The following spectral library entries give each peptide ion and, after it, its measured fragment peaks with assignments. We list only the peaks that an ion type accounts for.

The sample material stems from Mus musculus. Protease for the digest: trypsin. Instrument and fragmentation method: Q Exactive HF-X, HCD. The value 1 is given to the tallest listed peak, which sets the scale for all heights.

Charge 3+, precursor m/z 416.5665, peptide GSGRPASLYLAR
* (136.076,1.000) <imm(Y)>
* (175.119,0.923) <y1>
* (201.124,0.093) <internal SL>
* (229.130,0.134) <y2-NH3>
* (246.156,0.576) <y2>
* (358.183,0.090) <b4>
* (359.240,0.645) <y3>
* (522.304,0.604) <y4>
* (552.321,0.239) <y10++>
* (595.294,0.183) <b7-H2O>
* (613.303,0.225) <b7>
* (635.386,0.064) <y5>
* (698.395,0.156) <a8>
* (708.379,0.031) <b8-H2O>
* (722.422,0.025) <y6>
* (726.389,0.173) <b8>
* (889.451,0.034) <b9>
Conf.: high, 99%